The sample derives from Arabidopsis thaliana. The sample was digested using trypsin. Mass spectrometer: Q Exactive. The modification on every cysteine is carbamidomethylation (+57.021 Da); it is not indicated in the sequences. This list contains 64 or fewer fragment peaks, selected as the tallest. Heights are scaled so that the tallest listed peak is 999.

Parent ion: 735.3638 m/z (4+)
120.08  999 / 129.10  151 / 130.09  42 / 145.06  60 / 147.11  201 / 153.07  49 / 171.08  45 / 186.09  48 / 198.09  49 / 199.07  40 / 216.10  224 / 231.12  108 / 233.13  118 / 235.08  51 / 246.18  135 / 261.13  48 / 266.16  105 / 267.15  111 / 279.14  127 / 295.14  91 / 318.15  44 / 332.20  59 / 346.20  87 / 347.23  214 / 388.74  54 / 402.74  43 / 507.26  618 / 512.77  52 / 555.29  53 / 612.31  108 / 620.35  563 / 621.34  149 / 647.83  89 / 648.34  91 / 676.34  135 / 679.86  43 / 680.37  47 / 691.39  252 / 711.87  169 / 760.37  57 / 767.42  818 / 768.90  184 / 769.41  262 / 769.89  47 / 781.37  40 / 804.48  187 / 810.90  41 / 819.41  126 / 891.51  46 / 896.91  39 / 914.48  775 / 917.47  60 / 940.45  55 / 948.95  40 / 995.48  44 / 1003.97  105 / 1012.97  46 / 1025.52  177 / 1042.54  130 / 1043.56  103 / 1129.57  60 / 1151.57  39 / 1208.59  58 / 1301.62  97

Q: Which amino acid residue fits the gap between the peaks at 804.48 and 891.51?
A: gap=87.03; residue=serine (S); residue mass=87.03

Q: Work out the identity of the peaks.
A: y1+ +K 147.11, y2+ +V 246.18, y3+ +T 347.23, y4+ +C 507.26, y5+ +I 620.35, y6+ +F 767.42, y7+ +F 914.48, y8+ +Q 1042.54, y9+ +S 1129.57, y11+ +N[+0.9840]G 1301.62, b2+ +KH 266.16, b7+ 691.39, b7++ 346.20, b8+ +L 804.48, b8++ 402.74, b9+ +S 891.51, b11++ +M[+15.9949]A 555.29, b12++ +N 612.31, b13++ +A 647.83, b14++ +G 676.34, b15++ +A 711.87, b16++ +N 768.90, b17++ +T 819.41, b20++ +N[+0.9840]GS 948.95, b21++ +Q 1012.97, y1-H2O+ 129.10, y1-NH3+ 130.09, y8-NH3+ 1025.52, y8-H2O++ 512.77, b16-NH3++ 760.37, b17-NH3++ 810.90, b19-NH3++ 896.91, b20-NH3++ 940.45, b21-H2O++ 1003.97, internal GS 145.06, internal AN 186.09, internal NT-H2O 198.09, internal NT 216.10, internal SM[+15.9949] 235.08, internal FF-CO 267.15, internal FF 295.14, imm F 120.08, b13++ iso1 648.34

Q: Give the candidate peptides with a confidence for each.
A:
  KHTGPGILSM[+15.9949]ANAGANTN[+0.9840]GSQFFICTVK (0.95)

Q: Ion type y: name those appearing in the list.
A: y1, y2, y3, y4, y5, y6, y7, y8, y9 and y11.

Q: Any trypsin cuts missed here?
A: n = 1; after K1.

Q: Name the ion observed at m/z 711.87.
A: m/z: 711.87 | Ion: b15++ | Description: the first 15 residues (KHTGPGILSMANAGA), charge 2+

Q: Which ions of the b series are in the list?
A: b2, b7, b8, b9, b11, b12, b13, b14, b15, b16, b17, b20 and b21.